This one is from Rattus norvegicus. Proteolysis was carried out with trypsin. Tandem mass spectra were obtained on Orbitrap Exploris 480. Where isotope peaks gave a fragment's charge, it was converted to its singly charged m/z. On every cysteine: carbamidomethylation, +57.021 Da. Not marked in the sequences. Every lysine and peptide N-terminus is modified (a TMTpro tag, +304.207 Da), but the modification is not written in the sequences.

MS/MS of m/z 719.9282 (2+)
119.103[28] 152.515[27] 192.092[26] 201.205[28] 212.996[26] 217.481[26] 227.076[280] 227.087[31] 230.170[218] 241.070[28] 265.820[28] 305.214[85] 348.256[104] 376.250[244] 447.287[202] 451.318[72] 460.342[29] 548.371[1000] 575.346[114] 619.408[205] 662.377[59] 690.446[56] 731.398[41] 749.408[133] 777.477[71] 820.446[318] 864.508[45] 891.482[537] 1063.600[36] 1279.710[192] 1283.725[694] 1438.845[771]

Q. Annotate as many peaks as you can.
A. {"305.214": "intact tag", "348.256": "a1", "376.250": "b1", "447.287": "b2", "451.318": "y1", "548.371": "y2", "575.346": "b3", "619.408": "y3", "662.377": "b4", "690.446": "y4", "731.398": "b5-H2O", "749.408": "b5", "777.477": "y5", "820.446": "b6", "864.508": "y6", "891.482": "b7", "1063.600": "y8", "1438.845": "parent"}

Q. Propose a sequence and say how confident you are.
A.
- AAQSSAAPK	99%

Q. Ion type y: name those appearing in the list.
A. y1, y2, y3, y4, y5, y6 and y8.

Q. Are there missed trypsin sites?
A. No.

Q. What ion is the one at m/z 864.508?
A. What appears at m/z 864.508 is y6, namely the last 6 residues (SSAAPK), charge 1+.